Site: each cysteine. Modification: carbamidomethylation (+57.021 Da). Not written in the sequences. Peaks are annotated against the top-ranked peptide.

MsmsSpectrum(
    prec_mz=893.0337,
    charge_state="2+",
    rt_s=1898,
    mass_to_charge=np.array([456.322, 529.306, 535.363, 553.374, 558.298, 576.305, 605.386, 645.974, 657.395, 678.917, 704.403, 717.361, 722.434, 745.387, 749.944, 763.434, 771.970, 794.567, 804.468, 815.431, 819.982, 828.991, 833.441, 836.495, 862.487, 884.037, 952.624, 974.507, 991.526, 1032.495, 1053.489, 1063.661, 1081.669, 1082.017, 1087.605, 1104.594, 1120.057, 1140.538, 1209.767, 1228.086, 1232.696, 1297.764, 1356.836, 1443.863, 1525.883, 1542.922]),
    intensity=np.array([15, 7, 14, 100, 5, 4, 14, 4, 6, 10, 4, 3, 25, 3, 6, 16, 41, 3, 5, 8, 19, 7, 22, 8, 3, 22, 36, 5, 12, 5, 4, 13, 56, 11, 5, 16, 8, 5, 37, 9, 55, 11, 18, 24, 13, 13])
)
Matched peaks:
y4	456.32
y5 +P	553.37
y9	952.62
y10 +E	1081.67
y11 +K	1209.77
y11++	605.39
y12 +F	1356.84
y12++	678.92
y13 +S	1443.86
y13++	722.43
y14 +V	1542.92
y14++	771.97
y15++ +E	836.50
b5	576.31
b6 +K	704.40
b7 +E	833.44
b9 +GT	991.53
b10 +L	1104.59
b11 +K	1232.70
b14 +PPV	1525.88
b14++	763.43
b15++ +I	819.98
y10-H2O	1063.66
b5-H2O	558.30
b7-H2O	815.43
prec-H2O++	884.04
Possible sequences:
- IEVSFKEGTLKPPVIK, probability 0.99
Mods: none; Calculated mass: 1784.0448 Da; Share of listed intensity explained: 83%; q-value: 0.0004; Protein match: Probable plastid-lipid-associated protein 3, chloroplastic (PAP3, O82291); Position in protein: 272-287; Observed mass: 1784.053 Da; Stretches of unproven order: G8-T9, P13-V14

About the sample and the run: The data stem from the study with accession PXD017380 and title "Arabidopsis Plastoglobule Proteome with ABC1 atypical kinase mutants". Sample species: Arabidopsis thaliana. Sample conditions: strain: Col-0; time: 2.5 weeks growth; medium: soil, 16 hour photoperiod. The peptides result from digestion with trypsin. MS instrument: Q Exactive.